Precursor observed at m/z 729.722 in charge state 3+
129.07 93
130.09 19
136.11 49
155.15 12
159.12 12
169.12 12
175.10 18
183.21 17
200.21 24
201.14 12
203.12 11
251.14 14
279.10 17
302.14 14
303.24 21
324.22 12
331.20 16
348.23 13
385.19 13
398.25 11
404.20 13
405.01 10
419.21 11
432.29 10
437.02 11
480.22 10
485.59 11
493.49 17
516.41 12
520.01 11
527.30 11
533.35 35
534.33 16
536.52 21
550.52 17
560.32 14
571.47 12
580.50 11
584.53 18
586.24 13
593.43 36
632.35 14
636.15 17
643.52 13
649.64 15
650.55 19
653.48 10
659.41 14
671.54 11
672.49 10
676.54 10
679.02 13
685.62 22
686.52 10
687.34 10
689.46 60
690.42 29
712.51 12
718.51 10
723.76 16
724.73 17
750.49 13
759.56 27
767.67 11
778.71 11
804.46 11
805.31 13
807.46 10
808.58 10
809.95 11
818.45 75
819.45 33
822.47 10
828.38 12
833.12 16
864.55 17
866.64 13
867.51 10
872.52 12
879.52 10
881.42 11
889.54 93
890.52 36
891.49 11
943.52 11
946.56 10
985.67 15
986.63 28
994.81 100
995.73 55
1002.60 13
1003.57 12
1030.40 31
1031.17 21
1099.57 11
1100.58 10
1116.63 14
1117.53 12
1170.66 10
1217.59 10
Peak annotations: 175.10 = y1 +R, 303.24 = y2 +Q, 432.29 = y3 +E, 533.35 = y4 +T, 632.35 = y5 +V, 689.46 = y6 +G, 818.45 = y7 +E, 889.54 = y8 +A, 1002.60 = y9 +L, 1116.63 = y10 +N, 1217.59 = y11 +T, 759.56 = y13(2+) +HY, 833.12 = y14(2+) +F, 994.81 = y17(2+) +PIL, 1030.40 = y18(2+) +A, 200.21 = b2 +KA, 807.46 = b7, 536.52 = b9(2+) +YT, 593.43 = b10(2+) +N, 685.62 = b12(2+) +LA, 778.71 = b14(2+) +EG, 872.52 = y8-17, 183.21 = b2-17, 653.48 = b6-17, 136.11 = immonium Y, 534.33 = y4 iso1, 690.42 = y6 iso1, 819.45 = y7 iso1, 890.52 = y8 iso1, 1117.53 = y10 iso1
Shortlist:
1) KAPILFHYTNLAEGVTEQR | 99%
Modifications: none; Calculated mass: 2186.1484 Da; Explained intensity: 46%; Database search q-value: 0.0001

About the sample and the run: Digestion was done with trypsin. Acquisition details: instrument Orbitrap Fusion, fragmentation HCD. The fragment scans are low resolution (about ±0.5 m/z).